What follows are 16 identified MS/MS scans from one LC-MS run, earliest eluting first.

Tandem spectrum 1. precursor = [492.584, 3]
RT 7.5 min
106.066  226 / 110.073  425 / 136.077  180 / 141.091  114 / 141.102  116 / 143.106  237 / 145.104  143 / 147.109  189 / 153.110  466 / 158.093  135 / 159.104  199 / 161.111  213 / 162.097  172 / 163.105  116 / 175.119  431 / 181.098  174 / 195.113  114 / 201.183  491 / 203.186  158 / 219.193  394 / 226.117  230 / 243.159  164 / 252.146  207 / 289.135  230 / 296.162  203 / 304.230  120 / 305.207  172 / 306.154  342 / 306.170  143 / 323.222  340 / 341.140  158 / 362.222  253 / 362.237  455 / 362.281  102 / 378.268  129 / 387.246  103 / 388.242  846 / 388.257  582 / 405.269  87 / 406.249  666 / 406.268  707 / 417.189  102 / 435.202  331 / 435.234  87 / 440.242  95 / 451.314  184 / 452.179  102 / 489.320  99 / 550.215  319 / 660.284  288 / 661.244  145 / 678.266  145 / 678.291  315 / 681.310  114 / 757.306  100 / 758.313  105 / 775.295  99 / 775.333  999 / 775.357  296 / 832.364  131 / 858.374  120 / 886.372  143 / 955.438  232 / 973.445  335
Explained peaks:
175.119,y1 +R
306.154,y2 +M
435.202,y3 +E
678.291,y5 +QD
775.333,y6 +P
973.445,y8 +PT
406.268,b1 +[iTRAQ8plex]-T
158.093,y1-NH3
289.135,y2-NH3
417.189,y3-H2O
660.284,y5-H2O
758.313,y6-NH3
858.374,y7-H2O
955.438,y8-H2O
378.268,a1
296.162,internal-PPT
Proposed sequence: [iTRAQ8plex]-TPPTPQDEMR (0.99)
Observed mass: 1474.730 Da | Order not fixed by the main ion series: P3-T4, Q6-D7

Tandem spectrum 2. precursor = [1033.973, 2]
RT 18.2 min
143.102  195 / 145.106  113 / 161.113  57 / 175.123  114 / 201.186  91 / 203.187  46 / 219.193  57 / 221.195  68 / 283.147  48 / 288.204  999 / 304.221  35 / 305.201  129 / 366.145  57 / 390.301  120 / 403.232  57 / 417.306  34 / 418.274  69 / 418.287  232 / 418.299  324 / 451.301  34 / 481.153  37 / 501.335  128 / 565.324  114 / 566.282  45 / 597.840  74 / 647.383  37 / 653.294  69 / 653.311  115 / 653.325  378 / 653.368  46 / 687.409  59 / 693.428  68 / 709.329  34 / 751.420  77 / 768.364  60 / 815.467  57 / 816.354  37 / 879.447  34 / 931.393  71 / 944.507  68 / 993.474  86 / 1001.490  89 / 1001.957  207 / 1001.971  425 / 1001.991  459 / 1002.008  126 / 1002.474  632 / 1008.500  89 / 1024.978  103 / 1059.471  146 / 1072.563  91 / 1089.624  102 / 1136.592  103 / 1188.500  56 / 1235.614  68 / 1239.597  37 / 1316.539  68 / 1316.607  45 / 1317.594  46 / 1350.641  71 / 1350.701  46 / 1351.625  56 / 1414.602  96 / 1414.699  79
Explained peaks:
288.204,y2 +IR
403.232,y3 +D
566.282,y4 +Y
653.325,y5 +S
768.364,y6 +D
1059.471,y8 +QY
1188.500,y9 +E
418.299,b1 +[iTRAQ8plex]-I
565.324,b2 +M[Oxidation]
879.447,b5 +GEQ
1008.500,b6 +E
501.335,b2-CH4SO
1072.563,b7-CH4SO
1235.614,b8-CH4SO
1350.641,b9-CH4SO
390.301,a1
1001.991,prec-CH4SO^2+
1024.978,prec-H2O^2+
481.153,internal-DSYD
Proposed sequence: [iTRAQ8plex]-IM[Oxidation]GEQEQYDSYDIR (0.99)
Observed mass: 2065.931 Da | Order not fixed by the main ion series: G3-Q5, Q7-Y8, I13-R14

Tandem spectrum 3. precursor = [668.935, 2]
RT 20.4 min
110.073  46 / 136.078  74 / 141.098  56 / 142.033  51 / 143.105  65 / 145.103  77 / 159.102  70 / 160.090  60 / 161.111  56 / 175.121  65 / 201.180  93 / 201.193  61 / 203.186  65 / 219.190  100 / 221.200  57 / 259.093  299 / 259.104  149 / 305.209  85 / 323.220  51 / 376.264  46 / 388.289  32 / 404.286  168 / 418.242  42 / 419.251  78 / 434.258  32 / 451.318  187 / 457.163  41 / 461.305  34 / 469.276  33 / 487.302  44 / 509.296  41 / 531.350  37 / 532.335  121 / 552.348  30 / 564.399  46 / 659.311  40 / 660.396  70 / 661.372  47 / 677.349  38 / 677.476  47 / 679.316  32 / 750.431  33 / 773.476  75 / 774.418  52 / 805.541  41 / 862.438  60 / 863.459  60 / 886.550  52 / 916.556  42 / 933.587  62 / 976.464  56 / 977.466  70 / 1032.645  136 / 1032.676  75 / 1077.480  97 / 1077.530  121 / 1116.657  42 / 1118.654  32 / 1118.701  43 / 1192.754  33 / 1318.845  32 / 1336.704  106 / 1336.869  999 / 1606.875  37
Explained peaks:
451.318,y1 +K[iTRAQ8plex]
564.399,y2 +I
677.476,y3 +I
805.541,y4 +Q
419.251,b2 +[iTRAQ8plex]-GG
532.335,b3 +I
660.396,b4 +Q
773.476,b5 +I
886.550,b6 +I
1336.869,prec
305.209,tag ion
Proposed sequence: [iTRAQ8plex]-GGIQIIK[iTRAQ8plex] (0.90)
Protein: Protein PHLOEM PROTEIN 2-LIKE A9-like (Ahy_B02g061042, A0A445AK25) | Organism: Arachis hypogaea | Observed mass: 1335.855 Da | Order not fixed by the main ion series: G1-G2

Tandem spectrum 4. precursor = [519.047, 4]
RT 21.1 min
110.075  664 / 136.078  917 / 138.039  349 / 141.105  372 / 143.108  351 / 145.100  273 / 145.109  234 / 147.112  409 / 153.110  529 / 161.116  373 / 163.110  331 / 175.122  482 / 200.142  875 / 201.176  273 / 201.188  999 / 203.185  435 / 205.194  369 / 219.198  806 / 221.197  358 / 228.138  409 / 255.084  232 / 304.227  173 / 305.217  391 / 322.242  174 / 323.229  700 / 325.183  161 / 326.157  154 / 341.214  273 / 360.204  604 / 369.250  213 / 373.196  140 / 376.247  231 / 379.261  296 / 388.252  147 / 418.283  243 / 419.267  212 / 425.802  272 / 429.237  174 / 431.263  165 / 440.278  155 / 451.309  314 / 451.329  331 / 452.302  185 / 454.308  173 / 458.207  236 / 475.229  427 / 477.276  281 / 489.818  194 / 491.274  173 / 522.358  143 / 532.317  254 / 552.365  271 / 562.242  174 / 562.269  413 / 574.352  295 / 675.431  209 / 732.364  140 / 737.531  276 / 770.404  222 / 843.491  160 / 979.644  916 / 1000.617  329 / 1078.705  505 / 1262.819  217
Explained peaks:
175.122,y1 +R
360.204,y3 +GQ
425.802,b2^2+ +[iTRAQ8plex]-K[iTRAQ8plex]L
979.644,b3 +E
1078.705,b4 +V
1262.819,b6 +IA
675.431,b7^2+ +S
136.078,imm Y
Proposed sequence: [iTRAQ8plex]-K[iTRAQ8plex]LEVIASYSNGQR (0.99)
Observed mass: 2072.159 Da | Order not fixed by the main ion series: K1-L2, I5-A6, Y8-N10, G11-Q12

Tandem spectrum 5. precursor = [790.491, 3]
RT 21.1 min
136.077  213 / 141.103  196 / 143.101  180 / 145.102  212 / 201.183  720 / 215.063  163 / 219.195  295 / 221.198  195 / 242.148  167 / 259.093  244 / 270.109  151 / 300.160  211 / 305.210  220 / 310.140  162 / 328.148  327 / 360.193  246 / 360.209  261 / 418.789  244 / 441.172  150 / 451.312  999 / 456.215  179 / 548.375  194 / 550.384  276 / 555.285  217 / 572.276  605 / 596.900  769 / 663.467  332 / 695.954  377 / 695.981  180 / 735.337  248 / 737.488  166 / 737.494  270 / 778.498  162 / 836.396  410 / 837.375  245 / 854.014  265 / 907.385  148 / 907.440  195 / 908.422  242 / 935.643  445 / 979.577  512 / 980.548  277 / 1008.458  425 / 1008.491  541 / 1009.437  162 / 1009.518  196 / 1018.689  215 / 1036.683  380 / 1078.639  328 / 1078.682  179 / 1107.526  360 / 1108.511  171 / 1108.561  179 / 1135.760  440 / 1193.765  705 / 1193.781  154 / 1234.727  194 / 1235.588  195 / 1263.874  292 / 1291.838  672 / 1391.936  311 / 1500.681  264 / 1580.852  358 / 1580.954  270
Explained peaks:
451.312,y1 +K[iTRAQ8plex]
550.384,y2 +V
663.467,y3 +L
778.498,y4 +D
979.577,y7 +GGS
1078.639,y8 +V
1234.727,y10 +GV
418.789,b2^2+ +[iTRAQ8plex]-K[iTRAQ8plex]V
935.643,b3 +V
1036.683,b4 +T
1135.760,b5 +V
596.900,b6^2+ +G
1291.838,b7 +V
695.954,b8^2+ +V
854.014,b12^2+
1018.689,b4-H2O
305.210,tag ion
Proposed sequence: [iTRAQ8plex]-K[iTRAQ8plex]VVTVGVVGGSDLVK[iTRAQ8plex] (0.99)
Observed mass: 2368.451 Da | Order not fixed by the main ion series: K1-V2, G9-S11

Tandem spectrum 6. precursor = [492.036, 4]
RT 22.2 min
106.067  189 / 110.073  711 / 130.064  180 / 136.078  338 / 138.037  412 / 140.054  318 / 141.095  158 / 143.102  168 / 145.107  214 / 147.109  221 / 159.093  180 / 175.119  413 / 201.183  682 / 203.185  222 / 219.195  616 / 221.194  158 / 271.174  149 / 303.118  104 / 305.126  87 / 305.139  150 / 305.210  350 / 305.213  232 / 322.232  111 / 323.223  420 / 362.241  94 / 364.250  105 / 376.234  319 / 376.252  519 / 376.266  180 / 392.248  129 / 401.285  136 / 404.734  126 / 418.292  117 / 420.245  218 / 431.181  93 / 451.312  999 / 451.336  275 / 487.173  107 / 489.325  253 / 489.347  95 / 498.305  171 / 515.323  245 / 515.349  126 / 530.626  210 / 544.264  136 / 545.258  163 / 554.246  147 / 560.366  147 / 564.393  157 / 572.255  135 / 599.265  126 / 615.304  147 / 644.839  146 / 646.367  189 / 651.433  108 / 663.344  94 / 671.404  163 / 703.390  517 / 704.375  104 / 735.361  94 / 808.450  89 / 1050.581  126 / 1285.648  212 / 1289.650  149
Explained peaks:
451.312,y1 +K[iTRAQ8plex]
671.404,y3 +GY
808.450,y4 +H
404.734,y4^2+
1050.581,y6 +IE
646.367,y8^2+ +QL
703.390,y9^2+ +N
530.626,y11^3+ +LA
376.252,b1 +[iTRAQ8plex]-A
489.325,b2 +L
560.366,b3 +A
110.073,imm H
136.078,imm Y
305.210,tag ion
Proposed sequence: [iTRAQ8plex]-ALANQLIEHGYK[iTRAQ8plex] (0.99)
Protein: Serine hydroxymethyltransferase (Ahy_B04g072808, A0A444ZP19) | Organism: Arachis hypogaea | Observed mass: 1964.115 Da | Order not fixed by the main ion series: Q5-L6, I7-E8, G10-Y11

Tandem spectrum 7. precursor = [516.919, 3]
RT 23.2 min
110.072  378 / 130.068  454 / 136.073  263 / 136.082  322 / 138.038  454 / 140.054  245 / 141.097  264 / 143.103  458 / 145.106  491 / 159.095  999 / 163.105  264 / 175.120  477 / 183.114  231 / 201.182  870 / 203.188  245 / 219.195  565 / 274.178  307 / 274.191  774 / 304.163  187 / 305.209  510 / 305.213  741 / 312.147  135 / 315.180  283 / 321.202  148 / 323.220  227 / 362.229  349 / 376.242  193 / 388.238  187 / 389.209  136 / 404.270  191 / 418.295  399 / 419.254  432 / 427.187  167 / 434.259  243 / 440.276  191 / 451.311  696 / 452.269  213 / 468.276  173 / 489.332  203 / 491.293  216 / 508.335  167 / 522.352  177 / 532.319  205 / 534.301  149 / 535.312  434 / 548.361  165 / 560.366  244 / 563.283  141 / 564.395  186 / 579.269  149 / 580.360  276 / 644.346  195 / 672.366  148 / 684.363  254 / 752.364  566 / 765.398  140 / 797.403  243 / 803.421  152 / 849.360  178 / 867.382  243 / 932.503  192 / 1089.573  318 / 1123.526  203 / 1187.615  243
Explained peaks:
175.120,y1 +R
274.191,y2 +V
389.209,y3 +D
752.364,y6 +SFE
867.382,y7 +D
535.312,b2 +[iTRAQ8plex]-TE
797.403,b4 +FD
849.360,y7-H2O
305.213,tag ion
Proposed sequence: [iTRAQ8plex]-TEFDSFEDVR (0.99)
Protein: Lipoxygenase (Ahy_A09g045482, A0A445BMH6) | Organism: Arachis hypogaea | Observed mass: 1547.735 Da | Order not fixed by the main ion series: T1-E2, S5-E7

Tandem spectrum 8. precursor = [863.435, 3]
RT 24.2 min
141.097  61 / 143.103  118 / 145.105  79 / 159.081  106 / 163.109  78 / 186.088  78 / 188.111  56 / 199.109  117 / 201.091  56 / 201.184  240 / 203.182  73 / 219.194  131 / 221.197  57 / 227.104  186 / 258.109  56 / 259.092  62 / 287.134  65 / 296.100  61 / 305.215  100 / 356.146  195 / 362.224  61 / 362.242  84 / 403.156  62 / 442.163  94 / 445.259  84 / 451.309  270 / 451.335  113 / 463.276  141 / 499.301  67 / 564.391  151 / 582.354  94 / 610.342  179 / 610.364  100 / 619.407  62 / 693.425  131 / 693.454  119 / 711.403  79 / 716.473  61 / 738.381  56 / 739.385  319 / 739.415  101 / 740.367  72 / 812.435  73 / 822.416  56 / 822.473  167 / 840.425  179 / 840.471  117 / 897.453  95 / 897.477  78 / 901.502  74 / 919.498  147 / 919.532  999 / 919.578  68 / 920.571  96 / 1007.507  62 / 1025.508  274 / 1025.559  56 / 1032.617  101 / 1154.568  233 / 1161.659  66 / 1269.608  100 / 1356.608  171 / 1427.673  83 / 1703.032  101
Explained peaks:
451.309,y1 +K[iTRAQ8plex]
564.391,y2 +L
693.425,y3 +E
822.473,y4 +E
919.532,y5 +P
1032.617,y6 +I
1161.659,y7 +E
362.224,b1 +[iTRAQ8plex]-G
463.276,b2 +T
610.342,b3 +F
739.385,b4 +E
840.425,b5 +T
897.453,b6 +G
1025.508,b7 +Q
1154.568,b8 +E
1356.608,b10 +DS
1427.673,b11 +A
445.259,b2-H2O
822.416,b5-H2O
1007.507,b7-H2O
582.354,a3
812.435,a5
259.092,internal-EE
287.134,internal-TGQ
Proposed sequence: [iTRAQ8plex]-GTFETGQEDSAEIPEELK[iTRAQ8plex] (0.99)
Observed mass: 2587.283 Da | Order not fixed by the main ion series: D9-S10

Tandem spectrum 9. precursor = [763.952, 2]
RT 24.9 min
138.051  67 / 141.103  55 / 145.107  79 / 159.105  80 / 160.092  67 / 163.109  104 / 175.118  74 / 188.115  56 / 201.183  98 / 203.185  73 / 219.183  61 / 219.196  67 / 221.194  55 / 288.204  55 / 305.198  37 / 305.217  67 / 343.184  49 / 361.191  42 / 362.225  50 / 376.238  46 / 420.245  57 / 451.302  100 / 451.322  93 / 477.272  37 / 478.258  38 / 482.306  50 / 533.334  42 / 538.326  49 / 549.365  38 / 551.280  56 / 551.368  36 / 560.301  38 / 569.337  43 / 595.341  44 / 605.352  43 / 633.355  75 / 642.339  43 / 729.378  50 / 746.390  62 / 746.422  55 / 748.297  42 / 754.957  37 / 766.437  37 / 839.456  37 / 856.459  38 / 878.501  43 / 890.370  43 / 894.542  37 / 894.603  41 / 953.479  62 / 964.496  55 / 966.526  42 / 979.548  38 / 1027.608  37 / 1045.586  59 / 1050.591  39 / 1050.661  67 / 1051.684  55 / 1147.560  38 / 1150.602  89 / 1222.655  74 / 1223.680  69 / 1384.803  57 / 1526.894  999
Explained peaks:
175.118,y1 +R
288.204,y2 +L
482.306,y4 +PP
569.337,y5 +S
1050.661,y10
1027.608,b8-H2O
754.957,prec-H2O^2+
Proposed sequence: [iTRAQ8plex]-GDGVILVSPPLR (0.90)
Protein: Sm domain-containing protein (Ahy_A05g021849, A0A444YX81) | Organism: Arachis hypogaea | Observed mass: 1525.889 Da | Order not fixed by the main ion series: G1-D2, G3-V7

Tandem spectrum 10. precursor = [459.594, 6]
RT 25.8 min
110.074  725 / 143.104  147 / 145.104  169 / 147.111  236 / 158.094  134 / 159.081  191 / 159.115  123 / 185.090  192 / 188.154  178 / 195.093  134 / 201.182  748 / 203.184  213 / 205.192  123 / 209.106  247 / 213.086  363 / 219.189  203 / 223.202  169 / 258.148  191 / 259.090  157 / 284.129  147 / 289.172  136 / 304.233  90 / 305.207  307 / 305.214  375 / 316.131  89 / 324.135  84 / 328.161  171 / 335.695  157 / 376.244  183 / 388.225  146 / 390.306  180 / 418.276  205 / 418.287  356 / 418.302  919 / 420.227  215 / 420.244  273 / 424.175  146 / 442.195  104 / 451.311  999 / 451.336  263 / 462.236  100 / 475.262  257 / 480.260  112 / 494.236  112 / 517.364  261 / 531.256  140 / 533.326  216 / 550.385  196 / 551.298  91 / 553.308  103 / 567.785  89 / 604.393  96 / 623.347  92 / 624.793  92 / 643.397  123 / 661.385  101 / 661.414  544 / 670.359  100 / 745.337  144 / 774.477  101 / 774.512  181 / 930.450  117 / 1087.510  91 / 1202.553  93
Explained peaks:
451.311,y1 +K[iTRAQ8plex]
550.385,y2 +V
418.302,b1 +[iTRAQ8plex]-L
517.364,b2 +V
604.393,b3 +S
661.414,b4 +G
774.512,b5 +L
475.262,y6-NH3^2+
643.397,b4-H2O
390.306,a1
442.195,internal-PDAGT
110.074,imm H
305.214,tag ion
Proposed sequence: [iTRAQ8plex]-LVSGLIPDAGTIHAHGEETVK[iTRAQ8plex] (0.90)
Observed mass: 2751.520 Da | Order not fixed by the main ion series: I6-T19

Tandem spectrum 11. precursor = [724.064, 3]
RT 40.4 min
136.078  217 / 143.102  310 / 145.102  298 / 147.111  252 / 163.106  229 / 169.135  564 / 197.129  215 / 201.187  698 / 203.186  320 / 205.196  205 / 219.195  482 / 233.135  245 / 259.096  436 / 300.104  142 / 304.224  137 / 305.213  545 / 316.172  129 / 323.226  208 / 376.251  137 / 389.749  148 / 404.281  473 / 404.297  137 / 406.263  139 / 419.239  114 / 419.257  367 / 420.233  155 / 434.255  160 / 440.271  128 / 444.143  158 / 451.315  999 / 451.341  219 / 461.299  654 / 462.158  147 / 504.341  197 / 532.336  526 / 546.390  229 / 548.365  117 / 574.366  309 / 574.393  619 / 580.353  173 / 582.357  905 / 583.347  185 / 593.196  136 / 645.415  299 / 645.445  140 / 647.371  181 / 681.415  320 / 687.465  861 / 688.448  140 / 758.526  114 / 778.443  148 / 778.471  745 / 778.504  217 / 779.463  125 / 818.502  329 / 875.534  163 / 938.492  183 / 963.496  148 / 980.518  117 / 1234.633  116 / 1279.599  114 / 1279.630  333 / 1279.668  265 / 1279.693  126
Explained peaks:
451.315,y1 +K[iTRAQ8plex]
582.357,y2 +M
681.415,y3 +V
778.471,y4 +P
389.749,y4^2+
404.281,b1 +[iTRAQ8plex]-V
461.299,b2 +G
574.393,b3 +I
687.465,b4 +I
818.502,b5 +M
875.534,b6 +G
1279.668,b10
546.390,a3
305.213,tag ion
Proposed sequence: [iTRAQ8plex]-VGIIMGSDSDLPVMK[iTRAQ8plex] (0.99)
Observed mass: 2169.170 Da | Order not fixed by the main ion series: S7-D10

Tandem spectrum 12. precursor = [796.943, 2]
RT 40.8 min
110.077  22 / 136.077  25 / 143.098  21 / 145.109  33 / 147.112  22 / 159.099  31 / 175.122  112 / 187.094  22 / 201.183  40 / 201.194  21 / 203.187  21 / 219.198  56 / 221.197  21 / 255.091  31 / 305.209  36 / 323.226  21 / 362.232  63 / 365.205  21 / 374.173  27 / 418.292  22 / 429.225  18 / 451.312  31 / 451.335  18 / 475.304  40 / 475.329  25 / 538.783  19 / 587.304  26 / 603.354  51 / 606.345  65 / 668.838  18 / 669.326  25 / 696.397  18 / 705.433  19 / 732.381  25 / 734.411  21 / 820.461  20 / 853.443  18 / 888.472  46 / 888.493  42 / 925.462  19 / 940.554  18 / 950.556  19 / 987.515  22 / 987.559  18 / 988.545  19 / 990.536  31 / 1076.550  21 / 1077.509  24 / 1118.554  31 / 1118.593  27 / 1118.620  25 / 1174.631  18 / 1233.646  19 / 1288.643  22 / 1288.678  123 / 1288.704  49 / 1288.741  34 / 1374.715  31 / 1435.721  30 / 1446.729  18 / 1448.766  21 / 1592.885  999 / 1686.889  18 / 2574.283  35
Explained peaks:
175.122,y1 +R
603.354,y5
732.381,y6 +E
888.472,y8 +GV
987.559,y9 +V
1118.593,y10 +M
362.232,b1 +[iTRAQ8plex]-G
475.329,b2 +L
705.433,b4 +MV
374.173,y3-NH3
Proposed sequence: [iTRAQ8plex]-GLMVGVELVTDR (0.90)
Observed mass: 1591.871 Da | Order not fixed by the main ion series: G5-V6, L8-D11

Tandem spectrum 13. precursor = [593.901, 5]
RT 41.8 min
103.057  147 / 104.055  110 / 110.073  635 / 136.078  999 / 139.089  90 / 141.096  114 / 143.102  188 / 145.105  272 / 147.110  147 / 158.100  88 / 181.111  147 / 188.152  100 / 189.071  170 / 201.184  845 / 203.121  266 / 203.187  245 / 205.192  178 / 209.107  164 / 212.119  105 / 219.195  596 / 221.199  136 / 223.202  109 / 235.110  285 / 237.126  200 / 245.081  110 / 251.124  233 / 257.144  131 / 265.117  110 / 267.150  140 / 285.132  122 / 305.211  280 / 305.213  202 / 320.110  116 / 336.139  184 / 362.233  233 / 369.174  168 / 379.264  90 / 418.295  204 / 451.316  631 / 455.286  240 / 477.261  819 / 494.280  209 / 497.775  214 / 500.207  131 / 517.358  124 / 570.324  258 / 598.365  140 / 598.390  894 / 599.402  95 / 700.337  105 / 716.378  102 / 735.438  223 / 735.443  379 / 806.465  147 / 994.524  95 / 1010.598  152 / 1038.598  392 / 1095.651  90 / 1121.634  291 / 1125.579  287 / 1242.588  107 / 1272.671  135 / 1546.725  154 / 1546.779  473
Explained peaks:
451.316,y1 +K[iTRAQ8plex]
598.390,y2 +F
735.443,y3 +H
497.775,y6^2+ +GMA
1125.579,y7 +M
362.233,b1 +[iTRAQ8plex]-G
477.261,b2 +D
455.286,b3^2+ +K[iTRAQ8plex]
1038.598,b4 +E
570.324,b5^2+ +T
716.378,b7^2+ +YE
1546.779,b8 +D
1121.634,b5-H2O
1010.598,a4
265.117,internal-TY
285.132,internal-HF
320.110,internal-MGM
104.055,imm M
110.073,imm H
136.078,imm Y
305.211,tag ion
Proposed sequence: [iTRAQ8plex]-GDK[iTRAQ8plex]ETYEDFFMGMAHFK[iTRAQ8plex] (0.99)
Observed mass: 2964.469 Da | Order not fixed by the main ion series: Y6-E7, G12-A14

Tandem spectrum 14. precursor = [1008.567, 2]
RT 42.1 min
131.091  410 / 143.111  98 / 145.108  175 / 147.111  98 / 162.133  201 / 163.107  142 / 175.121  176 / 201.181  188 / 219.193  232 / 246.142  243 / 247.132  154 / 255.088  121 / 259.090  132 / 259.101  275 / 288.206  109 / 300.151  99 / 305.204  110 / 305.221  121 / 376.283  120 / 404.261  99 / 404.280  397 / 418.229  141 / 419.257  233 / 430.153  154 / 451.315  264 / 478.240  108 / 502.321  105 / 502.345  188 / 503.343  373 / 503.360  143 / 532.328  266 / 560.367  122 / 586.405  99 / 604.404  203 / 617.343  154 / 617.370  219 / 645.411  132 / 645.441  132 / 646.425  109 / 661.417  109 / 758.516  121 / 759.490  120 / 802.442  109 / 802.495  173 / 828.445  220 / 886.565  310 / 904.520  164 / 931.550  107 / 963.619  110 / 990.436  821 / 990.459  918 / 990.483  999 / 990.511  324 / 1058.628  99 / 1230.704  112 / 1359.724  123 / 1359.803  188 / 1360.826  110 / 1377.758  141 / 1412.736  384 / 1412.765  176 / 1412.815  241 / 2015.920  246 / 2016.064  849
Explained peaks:
175.121,y1 +R
288.206,y2 +L
502.345,y4 +LT
617.370,y5 +D
1412.765,y13
404.280,b1 +[iTRAQ8plex]-V
503.343,b2 +V
604.404,b3 +T
802.495,b5 +PT
376.283,a1
Proposed sequence: [iTRAQ8plex]-VVTPTGNVLVDDLTLR (0.99)
Observed mass: 2015.119 Da | Order not fixed by the main ion series: P4-T5, G6-D11, L13-T14

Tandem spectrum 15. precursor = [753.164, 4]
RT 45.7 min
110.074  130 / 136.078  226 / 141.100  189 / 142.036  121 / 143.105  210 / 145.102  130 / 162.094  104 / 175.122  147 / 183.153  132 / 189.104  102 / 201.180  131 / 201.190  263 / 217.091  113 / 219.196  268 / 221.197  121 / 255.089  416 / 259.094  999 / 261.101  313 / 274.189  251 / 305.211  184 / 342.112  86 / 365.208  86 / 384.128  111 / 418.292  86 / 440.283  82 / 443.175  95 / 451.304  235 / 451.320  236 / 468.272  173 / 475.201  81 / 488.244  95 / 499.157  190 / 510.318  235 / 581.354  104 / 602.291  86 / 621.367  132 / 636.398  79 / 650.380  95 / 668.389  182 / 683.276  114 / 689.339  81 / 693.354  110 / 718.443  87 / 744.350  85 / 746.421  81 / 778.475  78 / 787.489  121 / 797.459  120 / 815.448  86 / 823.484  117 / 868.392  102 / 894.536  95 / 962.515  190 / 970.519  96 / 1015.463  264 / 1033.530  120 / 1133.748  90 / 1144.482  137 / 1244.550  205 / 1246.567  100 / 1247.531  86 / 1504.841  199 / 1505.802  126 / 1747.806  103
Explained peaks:
451.320,y1 +K[iTRAQ8plex]
1133.748,y4 +HIK[iTRAQ8plex]
468.272,b1 +[iTRAQ8plex]-Y
581.354,b2 +L
668.389,b3 +S
815.448,b4 +F
962.515,b5 +F
650.380,b3-H2O
797.459,b4-H2O
440.283,a1
136.078,imm Y
305.211,tag ion
Proposed sequence: [iTRAQ8plex]-YLSFFLEDDAELEHIK[iTRAQ8plex]K[iTRAQ8plex] (0.90)
Observed mass: 3008.627 Da | Order not fixed by the main ion series: L6-E13, H14-K16

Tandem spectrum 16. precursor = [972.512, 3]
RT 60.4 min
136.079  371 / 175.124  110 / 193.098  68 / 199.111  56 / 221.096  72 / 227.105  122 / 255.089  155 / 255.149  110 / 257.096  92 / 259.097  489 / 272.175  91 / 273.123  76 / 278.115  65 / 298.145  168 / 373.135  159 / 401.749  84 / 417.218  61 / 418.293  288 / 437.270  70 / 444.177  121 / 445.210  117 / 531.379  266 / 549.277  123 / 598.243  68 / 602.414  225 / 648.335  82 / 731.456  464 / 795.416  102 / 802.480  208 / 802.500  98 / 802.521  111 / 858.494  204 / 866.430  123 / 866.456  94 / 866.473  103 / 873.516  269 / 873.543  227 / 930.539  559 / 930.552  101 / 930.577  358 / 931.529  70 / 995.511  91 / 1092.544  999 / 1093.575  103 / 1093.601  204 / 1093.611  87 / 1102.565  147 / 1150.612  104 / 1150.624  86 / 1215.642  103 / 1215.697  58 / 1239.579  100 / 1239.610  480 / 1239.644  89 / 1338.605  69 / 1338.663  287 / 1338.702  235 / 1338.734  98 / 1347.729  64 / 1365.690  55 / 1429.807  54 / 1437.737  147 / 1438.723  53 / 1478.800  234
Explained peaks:
272.175,y2 +PR
549.277,y5 +GGY
648.335,y6 +V
795.416,y7 +F
866.456,y8 +A
995.511,y9 +E
1092.544,y10 +P
1239.610,y11 +F
1338.702,y12 +V
1437.737,y13 +V
418.293,b1 +[iTRAQ8plex]-L
531.379,b2 +L
602.414,b3 +A
731.456,b4 +E
802.500,b5 +A
873.543,b6 +A
930.552,b7 +G
1093.611,b8 +Y
1150.624,b9 +G
1478.800,b12 +SQL
255.149,y2-NH3
1347.729,b11-H2O
136.079,imm Y
Proposed sequence: [iTRAQ8plex]-LLAEAAGYGSQLVVFPEAFVGGYPR (0.99)
Observed mass: 2914.514 Da | Order not fixed by the main ion series: S10-L12, G21-Y23, P24-R25

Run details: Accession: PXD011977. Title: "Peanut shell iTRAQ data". Taxonomy: Arachis hypogaea. Sample details: run type: fraction series; material: shell; extract: high-pH reversed-phase peptide fraction; itraq channels: mixed treatment conditions. enzyme=trypsin. The measurements were made on TripleTOF 5600.